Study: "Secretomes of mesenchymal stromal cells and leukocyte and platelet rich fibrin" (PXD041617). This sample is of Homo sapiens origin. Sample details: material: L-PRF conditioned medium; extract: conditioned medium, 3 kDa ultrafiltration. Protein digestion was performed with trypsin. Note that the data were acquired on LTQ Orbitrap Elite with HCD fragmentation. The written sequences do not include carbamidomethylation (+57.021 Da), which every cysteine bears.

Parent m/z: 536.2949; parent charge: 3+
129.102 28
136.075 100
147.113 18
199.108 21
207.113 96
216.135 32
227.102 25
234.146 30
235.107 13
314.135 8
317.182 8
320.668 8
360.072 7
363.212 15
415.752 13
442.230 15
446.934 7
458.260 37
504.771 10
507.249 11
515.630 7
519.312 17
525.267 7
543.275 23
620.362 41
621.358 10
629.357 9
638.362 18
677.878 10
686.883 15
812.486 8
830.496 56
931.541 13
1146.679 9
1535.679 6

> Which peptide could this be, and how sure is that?
AYPESKTPLTATLSK [99%]

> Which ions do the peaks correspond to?
129.10 [y1-H2O], 136.08 [immonium Y], 147.11 [y1], 199.11 [int(TP)], 207.11 [a2], 216.14 [y2-H2O], 227.10 [int(PE)], 234.15 [y2], 235.11 [b2], 314.14 [int(PES)], 317.18 [int(SKT)], 415.75 [y8²⁺], 442.23 [int(PESK)], 458.26 [y13³⁺], 519.31 [y5], 543.28 [int(PESKT)], 620.36 [y6], 629.36 [y12-H2O²⁺], 638.36 [y12²⁺], 677.88 [y13-H2O²⁺], 686.88 [y13²⁺], 812.49 [y8-H2O], 830.50 [y8], 931.54 [y9], 1146.68 [y11]